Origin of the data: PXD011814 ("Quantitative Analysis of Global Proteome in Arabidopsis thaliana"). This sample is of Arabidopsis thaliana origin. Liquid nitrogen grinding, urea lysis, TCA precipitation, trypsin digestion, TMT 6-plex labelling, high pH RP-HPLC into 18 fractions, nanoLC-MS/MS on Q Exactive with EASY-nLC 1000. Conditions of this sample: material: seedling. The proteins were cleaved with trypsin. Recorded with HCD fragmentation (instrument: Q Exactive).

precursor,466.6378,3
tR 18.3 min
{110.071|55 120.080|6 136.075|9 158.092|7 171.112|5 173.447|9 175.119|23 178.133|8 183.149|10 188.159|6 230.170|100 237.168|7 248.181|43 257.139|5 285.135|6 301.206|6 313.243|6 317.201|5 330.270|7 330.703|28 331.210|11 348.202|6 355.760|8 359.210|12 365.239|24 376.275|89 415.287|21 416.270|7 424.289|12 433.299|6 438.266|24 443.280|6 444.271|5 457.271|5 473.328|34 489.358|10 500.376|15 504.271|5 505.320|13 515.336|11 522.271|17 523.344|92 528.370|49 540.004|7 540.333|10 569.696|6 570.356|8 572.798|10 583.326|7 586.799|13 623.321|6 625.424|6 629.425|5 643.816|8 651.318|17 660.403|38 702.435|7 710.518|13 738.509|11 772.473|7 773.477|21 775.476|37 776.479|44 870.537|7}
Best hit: LGK[TMT6plex]PLHFK[TMT6plex]
Confidence: confident, 99%
Runners-up: -
Calculated mass: 1396.8960 Da
Backbone bonds with an ion: 6 of 7
Residues the ladder does not order: L1-G2
Fragment ions: 110.071 -> Imm-H, 120.080 -> Imm-F, 171.112 -> b2, 230.170 -> cleaved tag, 330.703 -> y3²⁺, 348.202 -> int. PLH, 376.275 -> y1, 500.376 -> a3, 523.344 -> y2, 528.370 -> b3, 625.424 -> b4, 660.403 -> y3, 738.509 -> b5, 773.477 -> y4, 870.537 -> y5